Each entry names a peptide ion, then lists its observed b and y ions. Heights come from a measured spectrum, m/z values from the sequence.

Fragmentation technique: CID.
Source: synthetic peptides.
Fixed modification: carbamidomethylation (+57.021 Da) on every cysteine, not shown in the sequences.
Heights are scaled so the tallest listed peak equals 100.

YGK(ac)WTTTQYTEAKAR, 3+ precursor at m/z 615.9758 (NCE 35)
<pre>
1008.479|2 "b8"
966.500|1 "y8"
841.928|19 "y14++"
838.442|4 "y7"
836.404|2 "b14++"
813.418|14 "y13++"
728.365|100 "y12++"
678.325|2 "b5"
675.378|5 "y6"
636.798|1 "b10++"
635.325|25 "y11++"
586.275|3 "b9++"
584.801|14 "y10++"
577.277|7 "b4"
574.331|4 "y5"
534.278|6 "y9++"
483.754|1 "y8++"
445.288|3 "y4"
419.725|1 "y7++"
391.198|36 "b3"
374.251|2 "y3"
338.193|1 "y6++"
246.156|1 "y2"
221.092|1 "b2"
</pre>

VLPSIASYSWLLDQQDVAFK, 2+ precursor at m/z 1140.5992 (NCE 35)
<pre>
1987.017|14 "b18"
1915.980|28 "b17"
1883.954|5 "y16"
1816.912|8 "b16"
1770.870|14 "y15"
1701.885|14 "b15"
1699.833|14 "y14"
1612.801|11 "y13"
1573.826|10 "b14"
1449.737|48 "y12"
1445.767|16 "b13"
1362.705|33 "y11"
1330.741|33 "b12"
1217.656|30 "b11"
1176.626|43 "y10"
1104.572|47 "b10"
1091.065|25 "y19++"
1063.542|47 "y9"
1034.523|100 "y18++"
985.997|10 "y17++"
950.458|66 "y8"
942.481|6 "y16++"
918.493|11 "b9"
850.420|19 "y14++"
835.431|16 "y7"
831.461|16 "b8"
806.904|6 "y13++"
707.372|12 "y6"
681.856|7 "y11++"
668.398|11 "b7"
588.817|11 "y10++"
581.366|6 "b6"
579.314|12 "y5"
510.329|5 "b5"
464.287|6 "y4"
397.245|1 "b4"
365.218|8 "y3"
</pre>

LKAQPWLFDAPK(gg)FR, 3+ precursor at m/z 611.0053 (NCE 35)
<pre>
1170.631|10 "b10"
1107.595|2 "y8"
1099.594|11 "b9"
994.510|17 "y7"
984.567|6 "b8"
859.462|4 "y13++"
847.442|30 "y6"
837.498|21 "b7"
828.948|8 "b13++"
795.415|23 "y12++"
759.896|3 "y11++"
755.414|5 "b12++"
732.415|24 "y5"
724.414|10 "b6"
695.867|63 "y10++"
661.378|100 "y4"
647.341|3 "y9++"
634.345|1 "b11++"
585.819|24 "b10++"
564.325|12 "y3"
554.301|7 "y8++"
550.300|15 "b9++"
538.335|3 "b5"
497.759|28 "y7++"
492.787|10 "b8++"
441.282|17 "b4"
424.225|14 "y6++"
419.253|9 "b7++"
366.711|31 "y5++"
362.711|4 "b6++"
331.193|62 "y4++"
322.187|8 "y2"
313.223|2 "b3"
242.186|7 "b2"
</pre>

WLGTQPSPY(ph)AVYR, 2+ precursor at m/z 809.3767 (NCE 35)
<pre>
1443.634|1 "b12"
1318.583|7 "y11"
1280.571|1 "b11"
1261.561|2 "y10"
1032.455|100 "y8"
935.402|5 "y7"
848.370|12 "y6"
770.383|3 "b7"
751.317|2 "y5"
716.337|3 "y12++"
659.795|7 "y11++"
631.284|1 "y10++"
586.298|15 "b5"
580.760|2 "y9++"
516.731|7 "y8++"
508.288|1 "y4"
468.205|1 "y7++"
458.240|2 "b4"
437.251|1 "y3"
424.689|3 "y6++"
357.192|2 "b3"
338.182|3 "y2"
300.171|3 "b2"
</pre>

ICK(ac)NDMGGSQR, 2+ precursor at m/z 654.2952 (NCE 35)
<pre>
1194.499|1 "y10"
1133.471|7 "b10"
1034.468|100 "y9"
1005.413|3 "b9"
918.381|4 "b8"
864.363|72 "y8"
861.359|7 "b7"
804.338|18 "b6"
750.320|30 "y7"
673.297|22 "b5"
635.293|46 "y6"
597.753|94 "y10++"
558.270|11 "b4"
517.738|15 "y9++"
504.252|73 "y5"
447.231|19 "y4"
444.228|27 "b3"
390.210|12 "y3"
303.178|7 "y2"
274.122|18 "b2"
</pre>

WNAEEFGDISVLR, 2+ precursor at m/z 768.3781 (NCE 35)
<pre>
1361.637|6 "b12"
1349.670|5 "y12"
1248.553|3 "b11"
1235.627|38 "y11"
1164.589|17 "y10"
1149.485|3 "b10"
1062.453|12 "b9"
1035.547|30 "y9"
949.369|6 "b8"
906.504|40 "y8"
834.342|2 "b7"
777.320|2 "b6"
759.436|100 "y7"
702.414|10 "y6"
630.252|12 "b5"
618.317|4 "y11++"
587.388|13 "y5"
582.798|4 "y10++"
501.209|8 "b4"
474.303|26 "y4"
387.271|5 "y3"
372.167|4 "b3"
301.130|7 "b2"
288.203|6 "y2"
</pre>

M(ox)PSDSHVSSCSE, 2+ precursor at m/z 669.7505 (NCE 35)
<pre>
1191.441|11 "b11"
1104.408|30 "b10"
1094.406|30 "y10"
1007.373|16 "y9"
944.378|27 "b9"
892.346|23 "y8"
857.346|34 "b8"
805.315|5 "y7"
770.314|71 "b7"
596.233|100 "y11++"
569.187|39 "y5"
552.708|41 "b10++"
547.706|9 "y10++"
534.186|9 "b5"
504.190|4 "y9++"
482.155|25 "y4"
472.693|12 "b9++"
447.154|12 "b4"
429.177|4 "b8++"
395.123|27 "y3"
385.661|4 "b7++"
336.126|4 "b6++"
332.127|2 "b3"
245.095|16 "b2"
235.092|18 "y2"
</pre>

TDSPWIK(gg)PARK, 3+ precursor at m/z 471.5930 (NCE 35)
<pre>
713.442|1 "y5"
700.330|2 "b6"
656.362|13 "y10++"
633.833|5 "b10++"
598.849|100 "y9++"
587.246|3 "b5"
555.783|36 "b9++"
555.333|54 "y8++"
520.264|2 "b8++"
506.806|12 "y7++"
471.304|2 "y4"
413.767|11 "y6++"
401.167|2 "b4"
374.251|2 "y3"
357.224|13 "y5++"
304.114|7 "b3"
236.156|1 "y4++"
217.082|23 "b2"
147.113|1 "y1"
</pre>

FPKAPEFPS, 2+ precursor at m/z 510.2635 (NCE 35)
<pre>
872.451|2 "y8"
817.424|100 "b7"
775.398|7 "y7"
670.356|16 "b6"
647.304|4 "y6"
576.266|4 "y5"
479.214|2 "y4"
457.742|43 "b8++"
444.261|16 "b4"
436.729|19 "y8++"
409.216|6 "b7++"
373.223|3 "b3"
350.171|11 "y3"
245.128|4 "b2"
203.103|58 "y2"
</pre>

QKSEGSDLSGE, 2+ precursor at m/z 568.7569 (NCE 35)
<pre>
989.453|3 "b10"
932.432|5 "b9"
880.353|9 "y9"
845.400|7 "b8"
793.321|7 "y8"
732.316|4 "b7"
664.278|9 "y7"
617.289|2 "b6"
607.257|3 "y6"
530.257|2 "b5"
520.225|10 "y5"
495.230|11 "b10++"
473.235|100 "b4"
466.720|3 "b9++"
405.198|11 "y4"
344.193|1 "b3"
292.114|17 "y3"
205.082|13 "y2"
</pre>

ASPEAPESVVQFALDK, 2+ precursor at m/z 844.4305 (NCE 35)
<pre>
1426.721|1 "b14"
1313.637|2 "b13"
1303.689|6 "y12"
1242.600|2 "b12"
1232.652|46 "y11"
1135.599|1 "y10"
1095.532|1 "b11"
1006.557|3 "y9"
967.473|2 "b10"
919.525|1 "y8"
868.405|2 "b9"
820.456|5 "y7"
808.912|2 "y15++"
765.396|100 "y14++"
721.388|3 "y6"
652.348|2 "y12++"
593.329|2 "y5"
456.209|8 "b5"
446.261|1 "y4"
385.172|1 "b4"
375.224|1 "y3"
</pre>

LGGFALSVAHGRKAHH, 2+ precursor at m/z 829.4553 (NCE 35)
<pre>
1502.834|11 "b15"
1365.775|9 "b14"
1294.738|7 "b13"
1212.671|3 "y11"
1166.643|5 "b12"
1099.587|14 "y10"
1012.555|9 "y9"
1010.542|2 "b11"
953.520|11 "b10"
913.486|14 "y8"
842.449|14 "y7"
772.913|13 "y15++"
751.921|100 "b15++"
745.424|5 "b8"
744.403|9 "y14++"
715.892|8 "y13++"
705.390|18 "y6"
683.391|4 "b14++"
648.369|3 "y5"
646.356|1 "b7"
642.358|4 "y12++"
606.839|4 "y11++"
559.324|2 "b6"
550.297|3 "y10++"
492.268|2 "y4"
446.240|5 "b5"
364.173|3 "y3"
293.136|2 "y2"
</pre>

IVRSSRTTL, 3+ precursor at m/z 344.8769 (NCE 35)
<pre>
460.270|100 "y8++"
451.264|50 "b8++"
410.735|33 "y7++"
400.741|1 "b7++"
332.685|3 "y6++"
213.160|2 "b2"
185.134|5 "b3++"
132.102|3 "y1"
</pre>

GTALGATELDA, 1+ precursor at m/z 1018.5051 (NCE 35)
<pre>
929.457|100 "b10"
860.436|14 "y9"
814.430|62 "b9"
789.399|25 "y8"
701.346|30 "b8"
676.315|12 "y7"
619.293|3 "y6"
572.304|7 "b7"
548.256|7 "y5"
471.256|5 "b6"
318.166|1 "y3"
</pre>